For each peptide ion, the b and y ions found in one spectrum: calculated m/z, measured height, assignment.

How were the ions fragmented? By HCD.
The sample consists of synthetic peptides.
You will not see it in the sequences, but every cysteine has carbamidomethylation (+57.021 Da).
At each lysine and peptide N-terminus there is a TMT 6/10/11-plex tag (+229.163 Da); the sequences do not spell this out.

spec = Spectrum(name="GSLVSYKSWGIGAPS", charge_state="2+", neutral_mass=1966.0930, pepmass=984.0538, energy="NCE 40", mz=np.array([203.103, 274.140, 287.192, 374.224, 487.308, 586.376, 597.368, 640.884, 673.408, 733.924, 762.435, 818.977, 836.472, 847.488, 883.006, 1193.729, 1280.761]), intensity=np.array([100, 3, 3, 51, 98, 58, 31, 31, 48, 21, 64, 13, 18, 23, 5, 5, 3]), ann=["y2", "y3", "b1", "b2", "b3", "b4", "b7 2+", "b8 2+", "b5", "b9 2+", "b10 2+", "b11 2+", "b6", "b12 2+", "b13 2+", "b7", "b8"])

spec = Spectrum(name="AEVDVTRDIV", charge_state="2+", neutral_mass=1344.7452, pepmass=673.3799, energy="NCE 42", mz=np.array([118.086, 231.170, 301.207, 430.250, 500.785, 502.298, 529.318, 558.298, 603.346, 614.840, 644.345, 702.414, 743.414, 817.441, 844.461, 916.510]), intensity=np.array([2, 11, 28, 35, 8, 5, 17, 27, 17, 2, 100, 43, 29, 9, 9, 9]), ann=["y1", "y2", "b1", "b2", "b7 2+", "y4", "b3", "b8 2+", "y5", "b9 2+", "b4", "y6", "b5", "y7", "b6", "y8"])

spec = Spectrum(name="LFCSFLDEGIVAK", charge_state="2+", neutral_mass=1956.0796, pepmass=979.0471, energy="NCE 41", mz=np.array([343.254, 376.276, 447.313, 490.323, 546.381, 650.353, 659.465, 716.487, 737.385, 845.529, 884.454, 960.556, 997.538, 1073.640, 1112.565, 1220.709, 1241.607, 1298.629, 1307.741, 1411.713, 1467.771, 1510.781, 1614.840]), intensity=np.array([100, 64, 65, 49, 39, 37, 7, 21, 38, 16, 28, 9, 12, 4, 36, 2, 10, 18, 2, 5, 1, 2, 1]), ann=["b1", "y1", "y2", "b2", "y3", "b3", "y4", "y5", "b4", "y6", "b5", "y7", "b6", "y8", "b7", "y9", "b8", "b9", "y10", "b10", "y11", "b11", "y12"])

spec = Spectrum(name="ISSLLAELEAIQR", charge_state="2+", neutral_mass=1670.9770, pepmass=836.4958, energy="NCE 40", mz=np.array([175.119, 303.178, 343.254, 416.262, 430.286, 487.299, 517.318, 616.341, 630.402, 729.425, 743.486, 814.524, 858.468, 929.505, 943.566, 1042.589, 1056.650, 1155.673, 1185.693, 1242.705, 1256.730, 1329.737, 1369.814, 1497.873]), intensity=np.array([94, 19, 62, 12, 41, 86, 69, 10, 88, 46, 86, 63, 13, 36, 100, 31, 19, 15, 22, 20, 11, 64, 1, 10]), ann=["y1", "y2", "b1", "y3", "b2", "y4", "b3", "y5", "b4", "y6", "b5", "b6", "y7", "y8", "b7", "y9", "b8", "y10", "b9", "y11", "b10", "y12", "b11", "b12"])

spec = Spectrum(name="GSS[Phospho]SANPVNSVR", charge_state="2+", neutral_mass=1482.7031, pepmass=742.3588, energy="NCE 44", mz=np.array([175.119, 274.187, 287.192, 361.219, 374.224, 475.262, 541.222, 574.331, 628.254, 671.383, 699.291, 813.334, 856.464, 943.496]), intensity=np.array([100, 17, 36, 17, 20, 13, 2, 4, 2, 32, 4, 16, 7, 10]), ann=["y1", "y2", "b1", "y3", "b2", "y4", "b3", "y5", "b4", "y6", "b5", "b6", "y8", "y9"])

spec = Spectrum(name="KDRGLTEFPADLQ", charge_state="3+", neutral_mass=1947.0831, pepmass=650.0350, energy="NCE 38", mz=np.array([147.076, 260.160, 351.731, 429.782, 458.292, 514.834, 565.358, 587.428, 629.880, 702.455, 703.414, 751.940, 787.459, 844.972, 901.514, 1258.752, 1405.820]), intensity=np.array([47, 12, 4, 3, 1, 2, 4, 2, 60, 6, 44, 9, 10, 100, 2, 2, 1]), ann=["y1", "y2", "b2 2+", "b3 2+", "b4 2+", "b5 2+", "b6 2+", "b1", "b7 2+", "b2", "b8 2+", "b9 2+", "b10 2+", "b11 2+", "b12 2+", "b7", "b8"])

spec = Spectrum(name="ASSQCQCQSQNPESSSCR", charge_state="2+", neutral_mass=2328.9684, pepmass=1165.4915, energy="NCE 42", mz=np.array([175.119, 301.207, 335.150, 388.239, 422.182, 475.271, 509.214, 596.246, 603.330, 725.288, 763.361, 822.341, 891.419, 936.384, 1051.450, 1064.443, 1151.475, 1179.508, 1266.540, 1439.564, 1508.642]), intensity=np.array([46, 98, 23, 67, 18, 44, 33, 98, 66, 8, 35, 100, 38, 26, 22, 9, 31, 20, 9, 9, 7]), ann=["y1", "b1", "y2", "b2", "y3", "b3", "y4", "y5", "b4", "y6", "b5", "y7", "b6", "y8", "b7", "y9", "y10", "b8", "b9", "y12", "b11"])

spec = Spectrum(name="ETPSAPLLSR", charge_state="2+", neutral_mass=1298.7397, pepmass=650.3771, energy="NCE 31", mz=np.array([175.119, 262.151, 359.213, 375.235, 460.260, 585.372, 644.345, 656.409, 715.382, 743.441, 812.435, 840.494, 925.519, 941.541, 1038.603, 1125.635]), intensity=np.array([39, 3, 52, 4, 46, 14, 19, 7, 74, 7, 3, 100, 54, 73, 24, 30]), ann=["y1", "y2", "b1", "y3", "b2", "y5", "b4", "y6", "b5", "y7", "b6", "y8", "b7", "y9", "b8", "b9"])

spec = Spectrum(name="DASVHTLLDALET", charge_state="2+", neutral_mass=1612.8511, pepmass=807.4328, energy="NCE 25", mz=np.array([249.108, 420.724, 477.266, 533.808, 591.322, 602.335, 626.840, 661.340, 683.382, 739.394, 747.904, 840.441, 953.525, 1012.531, 1066.609, 1181.636, 1252.673, 1365.758]), intensity=np.array([1, 9, 13, 17, 50, 3, 100, 2, 45, 8, 83, 4, 4, 2, 3, 2, 1, 2]), ann=["y2", "b6 2+", "b7 2+", "b8 2+", "b9 2+", "b4", "b10 2+", "y6", "b11 2+", "b5", "b12 2+", "b6", "b7", "y9", "b8", "b9", "b10", "b11"])

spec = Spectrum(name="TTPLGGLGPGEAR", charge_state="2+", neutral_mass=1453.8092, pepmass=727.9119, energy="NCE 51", mz=np.array([175.119, 246.156, 331.218, 375.199, 432.266, 529.273, 586.294, 642.402, 699.424, 756.445, 813.421, 869.529, 1023.558]), intensity=np.array([100, 85, 92, 3, 65, 14, 14, 15, 20, 37, 11, 4, 9]), ann=["y1", "y2", "b1", "y3", "b2", "y5", "y6", "b4", "b5", "b6", "y9", "b7", "y11"])

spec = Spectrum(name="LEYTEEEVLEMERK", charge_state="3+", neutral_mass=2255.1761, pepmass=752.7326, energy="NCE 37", mz=np.array([266.692, 331.213, 343.254, 376.276, 396.734, 461.255, 472.297, 517.797, 532.377, 567.331, 631.852, 635.360, 661.419, 696.374, 736.408, 760.895, 792.460, 811.419, 865.450, 892.951, 921.503, 940.961, 957.472, 994.493, 1034.587, 1123.536, 1133.655, 1222.604, 1262.698, 1335.688, 1391.740, 1464.731, 1520.783, 1621.830, 1784.894]), intensity=np.array([26, 3, 46, 100, 31, 6, 49, 7, 7, 31, 15, 26, 6, 19, 24, 7, 11, 21, 38, 39, 14, 10, 40, 35, 22, 62, 8, 18, 10, 8, 8, 8, 8, 10, 6]), ann=["y2 2+", "y3 2+", "b1", "y1", "y4 2+", "y5 2+", "b2", "y6 2+", "y2", "y7 2+", "y8 2+", "b3", "y3", "y9 2+", "b4", "y10 2+", "y4", "y11 2+", "b5", "y12 2+", "y5", "b13 2+", "y13 2+", "b6", "y6", "b7", "y7", "b8", "y8", "b9", "y9", "b10", "y10", "y11", "y12"])

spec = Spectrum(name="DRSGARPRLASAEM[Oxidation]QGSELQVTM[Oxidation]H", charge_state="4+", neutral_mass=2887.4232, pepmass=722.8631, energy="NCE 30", mz=np.array([156.077, 303.112, 345.197, 404.160, 503.228, 532.964, 581.976, 624.662, 631.287, 643.669, 645.352, 672.680, 715.694, 744.371, 753.388, 796.075, 798.942, 829.097, 848.752, 862.780, 872.460, 873.413, 911.792, 960.445, 1017.467]), intensity=np.array([100, 24, 18, 41, 18, 18, 18, 35, 12, 24, 6, 12, 53, 24, 35, 76, 12, 41, 18, 18, 12, 12, 41, 12, 18]), ann=["y1", "y2", "b1", "y3", "y4", "b13 3+", "b14 3+", "b15 3+", "y5", "b16 3+", "b4", "b17 3+", "b18 3+", "y6", "b19 3+", "b20 3+", "b13 2+", "b21 3+", "y23 3+", "b22 3+", "b14 2+", "y7", "b23 3+", "y8", "y9"])

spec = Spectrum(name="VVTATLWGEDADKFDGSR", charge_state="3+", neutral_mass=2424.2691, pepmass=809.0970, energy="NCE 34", mz=np.array([175.119, 319.172, 329.239, 428.307, 434.199, 469.766, 529.355, 562.799, 600.392, 620.312, 701.440, 713.344, 814.524, 938.526, 948.968, 999.492, 1049.026, 1054.059, 1126.086, 1301.694, 1425.681]), intensity=np.array([16, 100, 37, 18, 4, 56, 19, 73, 14, 13, 37, 7, 32, 4, 4, 19, 24, 54, 5, 9, 7]), ann=["y1", "y3", "b1", "b2", "y4", "y6 2+", "b3", "y8 2+", "b4", "y9 2+", "b5", "y11 2+", "b6", "y6", "y15 2+", "y16 2+", "y17 2+", "b15 2+", "b17 2+", "b10", "y11"])